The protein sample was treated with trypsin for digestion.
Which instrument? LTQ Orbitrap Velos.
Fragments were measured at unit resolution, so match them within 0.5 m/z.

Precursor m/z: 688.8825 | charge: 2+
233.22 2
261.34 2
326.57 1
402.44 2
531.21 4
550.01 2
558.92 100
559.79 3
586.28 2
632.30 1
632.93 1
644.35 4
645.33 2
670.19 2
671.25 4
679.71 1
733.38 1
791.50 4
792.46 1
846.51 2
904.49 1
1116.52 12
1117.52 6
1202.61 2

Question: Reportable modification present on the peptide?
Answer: None.

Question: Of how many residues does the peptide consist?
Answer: Number of residues: 11.

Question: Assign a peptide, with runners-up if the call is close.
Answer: LFPDLFLEQVR (99%)

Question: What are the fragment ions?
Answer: y3 at 402.44, y4 at 531.21, y9 2+ at 558.92, b5 at 586.28, y5 at 644.35, y5 iso1 at 645.33, b6 at 733.38, y6 at 791.50, y6 iso1 at 792.46, b7 at 846.51, y9 at 1116.52, y9 iso1 at 1117.52, b10 at 1202.61

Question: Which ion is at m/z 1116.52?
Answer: m/z 1116.52: y9, the last 9 residues (PDLFLEQVR), charge 1+.

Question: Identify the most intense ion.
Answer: That peak, m/z 558.92, is y9 2+: the last 9 residues (PDLFLEQVR), charge 2+.

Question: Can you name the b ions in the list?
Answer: b5, b6, b7 and b10.

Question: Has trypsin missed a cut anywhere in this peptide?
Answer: No missed sites.